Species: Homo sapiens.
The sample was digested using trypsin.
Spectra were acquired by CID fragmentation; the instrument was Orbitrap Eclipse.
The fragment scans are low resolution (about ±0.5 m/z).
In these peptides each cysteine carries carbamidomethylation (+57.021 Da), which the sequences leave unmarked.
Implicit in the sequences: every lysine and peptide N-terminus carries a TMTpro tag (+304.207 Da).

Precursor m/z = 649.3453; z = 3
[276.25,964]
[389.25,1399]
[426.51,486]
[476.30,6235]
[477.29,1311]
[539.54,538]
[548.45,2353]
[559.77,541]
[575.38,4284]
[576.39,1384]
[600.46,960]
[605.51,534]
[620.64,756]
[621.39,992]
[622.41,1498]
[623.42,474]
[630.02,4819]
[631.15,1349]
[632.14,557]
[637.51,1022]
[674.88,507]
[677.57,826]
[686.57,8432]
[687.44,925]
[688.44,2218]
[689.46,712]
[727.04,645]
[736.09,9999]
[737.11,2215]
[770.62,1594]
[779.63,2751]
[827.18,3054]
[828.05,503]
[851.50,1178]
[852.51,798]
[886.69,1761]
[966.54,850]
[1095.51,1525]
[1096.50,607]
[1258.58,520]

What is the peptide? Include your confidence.
FGIDDQDYLVSLTR
Conf.: firm
Also possible: none

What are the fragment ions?
y2 276.25, y3 389.25, y7(2+) 426.51, y4 476.30, y4 isotope 477.29, b7(2+) 548.45, y5 575.38, y5 isotope 576.39, y10(2+) 605.51, b3 622.41, b3 isotope 623.42, b8(2+) 630.02, b9-H2O(2+) 677.57, b9(2+) 686.57, y6 688.44, y6 isotope 689.46, b10-H2O(2+) 727.04, b10(2+) 736.09, b11-H2O(2+) 770.62, b11(2+) 779.63, b12-H2O(2+) 827.18, y7 851.50, b13(2+) 886.69, y8 966.54, b7 1095.51, b7 isotope 1096.50, b8 1258.58

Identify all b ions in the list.
b3, b7, b8, b9, b10, b11 and b13.

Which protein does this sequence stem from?
Phosphatidylinositol 5-phosphate 4-kinase type-2 gamma (PIP4K2C, Q8TBX8), residues 115 to 128.

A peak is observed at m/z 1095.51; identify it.
Assignment for m/z 1095.51: b7, i.e. the first 7 residues (FGIDDQD), charge 1+.